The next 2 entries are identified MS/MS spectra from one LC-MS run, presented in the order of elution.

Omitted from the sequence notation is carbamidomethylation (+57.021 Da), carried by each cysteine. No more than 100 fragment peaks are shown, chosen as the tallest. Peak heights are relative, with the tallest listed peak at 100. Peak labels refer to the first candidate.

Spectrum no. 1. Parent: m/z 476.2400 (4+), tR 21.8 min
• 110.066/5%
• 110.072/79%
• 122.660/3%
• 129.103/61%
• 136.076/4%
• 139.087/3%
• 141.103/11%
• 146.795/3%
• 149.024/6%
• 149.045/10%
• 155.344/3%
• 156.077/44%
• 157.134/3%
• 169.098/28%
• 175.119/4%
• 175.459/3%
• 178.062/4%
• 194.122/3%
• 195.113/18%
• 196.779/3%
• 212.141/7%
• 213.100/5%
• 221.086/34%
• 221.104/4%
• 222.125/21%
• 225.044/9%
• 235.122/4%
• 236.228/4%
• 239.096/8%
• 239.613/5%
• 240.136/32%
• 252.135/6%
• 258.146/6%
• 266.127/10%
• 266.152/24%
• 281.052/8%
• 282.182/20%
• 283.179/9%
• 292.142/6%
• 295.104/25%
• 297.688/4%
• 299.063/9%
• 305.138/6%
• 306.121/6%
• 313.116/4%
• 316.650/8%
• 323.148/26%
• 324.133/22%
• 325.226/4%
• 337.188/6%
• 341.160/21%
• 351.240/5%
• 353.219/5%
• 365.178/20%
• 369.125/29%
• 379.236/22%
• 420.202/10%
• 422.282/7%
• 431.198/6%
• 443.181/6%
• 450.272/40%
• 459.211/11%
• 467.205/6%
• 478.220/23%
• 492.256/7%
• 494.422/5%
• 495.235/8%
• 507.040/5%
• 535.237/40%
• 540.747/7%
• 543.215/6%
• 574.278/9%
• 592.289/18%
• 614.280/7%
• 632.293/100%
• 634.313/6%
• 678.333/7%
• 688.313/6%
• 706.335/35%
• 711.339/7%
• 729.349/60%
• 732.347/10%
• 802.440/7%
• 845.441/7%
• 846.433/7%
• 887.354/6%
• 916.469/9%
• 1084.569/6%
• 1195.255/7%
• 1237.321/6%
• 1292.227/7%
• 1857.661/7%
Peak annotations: 156.077 -> y(1), 213.100 -> y(2), 341.160 -> y(3), 478.220 -> y(4), 239.613 -> y(4) 2+, 535.237 -> y(5), 632.293 -> y(6), 316.650 -> y(6) 2+, 729.349 -> y(7), 365.178 -> y(7) 2+, 258.146 -> b(2), 845.441 -> b(16) 2+, 323.148 -> y(3)-H2O, 324.133 -> y(3)-NH3, 240.136 -> b(2)-H2O, 706.335 -> b(6)-H2O, 1084.569 -> b(10)-H2O, 141.103 -> internal-PA-CO, 169.098 -> internal-PA, 195.113 -> internal-PP, 235.122 -> internal-HP, 252.135 -> internal-PPG, 266.127 -> internal-QH, 266.152 -> internal-PPA, 282.182 -> internal-PAL, 292.142 -> internal-PGH, 353.219 -> internal-PALA, 379.236 -> internal-PPAL, 420.202 -> internal-PGHQ, 450.272 -> internal-PPALA, 467.205 -> internal-NSQH, 574.278 -> internal-PPGHQG, 110.072 -> imm(H)
Best hit: EKNSQHPPALAPPGHQGH (very high)
Neutral mass: 1900.931 Da

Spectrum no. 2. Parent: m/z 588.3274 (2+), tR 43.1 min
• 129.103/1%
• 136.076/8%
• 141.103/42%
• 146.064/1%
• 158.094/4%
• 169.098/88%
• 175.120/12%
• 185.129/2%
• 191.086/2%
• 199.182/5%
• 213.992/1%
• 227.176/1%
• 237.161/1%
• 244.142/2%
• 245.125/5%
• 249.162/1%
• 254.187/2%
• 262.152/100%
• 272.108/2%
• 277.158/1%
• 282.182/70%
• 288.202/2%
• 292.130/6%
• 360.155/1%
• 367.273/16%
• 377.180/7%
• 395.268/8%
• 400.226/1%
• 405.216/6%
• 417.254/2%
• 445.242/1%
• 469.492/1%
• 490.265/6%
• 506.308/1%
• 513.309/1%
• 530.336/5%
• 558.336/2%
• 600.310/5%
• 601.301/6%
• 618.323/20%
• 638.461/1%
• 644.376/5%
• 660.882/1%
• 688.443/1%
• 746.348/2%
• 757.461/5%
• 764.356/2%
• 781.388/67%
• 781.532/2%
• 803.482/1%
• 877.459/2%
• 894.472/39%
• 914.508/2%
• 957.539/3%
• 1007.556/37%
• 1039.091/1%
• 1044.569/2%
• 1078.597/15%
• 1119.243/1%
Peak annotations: 175.120 -> y(1), 262.152 -> y(2), 377.180 -> y(3), 490.265 -> y(4), 618.323 -> y(5), 781.388 -> y(6), 894.472 -> y(7), 1007.556 -> y(8), 1078.597 -> y(9), 169.098 -> b(2), 282.182 -> b(3), 395.268 -> b(4), 558.336 -> b(5), 914.508 -> b(8), 158.094 -> y(1)-NH3, 244.142 -> y(2)-H2O, 245.125 -> y(2)-NH3, 360.155 -> y(3)-NH3, 600.310 -> y(5)-H2O, 601.301 -> y(5)-NH3, 764.356 -> y(6)-NH3, 141.103 -> a(2), 254.187 -> a(3), 367.273 -> a(4), 530.336 -> a(5), 185.129 -> internal-AL, 199.182 -> internal-LL-CO, 227.176 -> internal-LL, 249.162 -> internal-LY-CO, 277.158 -> internal-LY, 292.130 -> internal-YQ, 405.216 -> internal-LYQ, 136.076 -> imm(Y)
Best hit: PALLYQIDSR (very high)
Neutral mass: 1174.640 Da

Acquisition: The sample under study is from Homo sapiens. Note that fragmentation was by HCD.